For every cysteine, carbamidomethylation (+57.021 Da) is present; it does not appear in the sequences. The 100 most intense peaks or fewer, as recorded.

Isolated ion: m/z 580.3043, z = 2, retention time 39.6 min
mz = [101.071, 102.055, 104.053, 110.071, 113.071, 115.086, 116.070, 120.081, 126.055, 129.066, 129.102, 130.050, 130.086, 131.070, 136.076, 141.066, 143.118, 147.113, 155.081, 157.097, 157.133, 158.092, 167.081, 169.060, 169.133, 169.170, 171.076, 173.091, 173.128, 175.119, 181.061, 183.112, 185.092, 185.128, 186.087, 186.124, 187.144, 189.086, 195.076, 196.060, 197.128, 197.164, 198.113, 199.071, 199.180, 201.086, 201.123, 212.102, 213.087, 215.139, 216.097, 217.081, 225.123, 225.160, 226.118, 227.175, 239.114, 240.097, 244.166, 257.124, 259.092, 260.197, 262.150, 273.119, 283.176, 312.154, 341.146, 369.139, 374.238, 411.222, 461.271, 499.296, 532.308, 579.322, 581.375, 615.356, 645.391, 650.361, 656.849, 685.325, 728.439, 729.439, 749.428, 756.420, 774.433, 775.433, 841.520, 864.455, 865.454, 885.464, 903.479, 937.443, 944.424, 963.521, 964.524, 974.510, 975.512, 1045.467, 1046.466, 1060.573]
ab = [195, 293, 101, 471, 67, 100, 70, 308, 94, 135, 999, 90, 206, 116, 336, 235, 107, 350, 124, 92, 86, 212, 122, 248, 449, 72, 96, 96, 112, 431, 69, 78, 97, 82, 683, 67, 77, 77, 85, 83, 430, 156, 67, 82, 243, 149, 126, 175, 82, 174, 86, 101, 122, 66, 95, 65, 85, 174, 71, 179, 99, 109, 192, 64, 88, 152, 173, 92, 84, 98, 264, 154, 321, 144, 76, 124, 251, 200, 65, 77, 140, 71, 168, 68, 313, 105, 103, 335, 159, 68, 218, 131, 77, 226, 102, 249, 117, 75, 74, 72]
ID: ANAEELASNLK
Conf.: 90%
Calculated mass: 1158.5881 Da | Precursor error: +5.2 ppm | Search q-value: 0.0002 | Species: Mus musculus | Neutral mass: 1158.594 Da | Order taken from the database: A1-N2
Ion assignments: y1 +K = 147.113, y2 +L = 260.197, y3 +N = 374.238, y4 +S = 461.271, y5 +A = 532.308, y6 +L = 645.391, y7 +E = 774.433, y8 +E = 903.479, y9 +A = 974.510, b2 +AN = 186.087, b3 +A = 257.124, y1-H2O = 129.102, y1-NH3 = 130.086, y7-H2O = 756.420, y8-H2O = 885.464, b2-NH3 = 169.060, b3-H2O = 239.114, b3-NH3 = 240.097, b4-NH3 = 369.139, a2 = 158.092, internal ASN = 273.119, imm(E) = 102.055, y7 isotope = 775.433, y9 isotope = 975.512

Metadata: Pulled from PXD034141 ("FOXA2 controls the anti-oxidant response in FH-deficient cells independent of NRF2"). The sample was sourced from Mus musculus. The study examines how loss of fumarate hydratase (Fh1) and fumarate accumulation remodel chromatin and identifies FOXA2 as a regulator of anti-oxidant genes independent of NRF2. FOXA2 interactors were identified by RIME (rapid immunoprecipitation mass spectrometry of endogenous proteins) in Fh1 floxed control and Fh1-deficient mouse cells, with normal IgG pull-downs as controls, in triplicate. The sample: strain: Fh1-/- clone 1 cell line; material: cells; genotype: Fh1 knockout; time: 48 hours culture; extract: RIME immunoprecipitation, on-bead tryptic digest. The proteins were cleaved with trypsin. How were the spectra acquired? On Q Exactive HF, using HCD.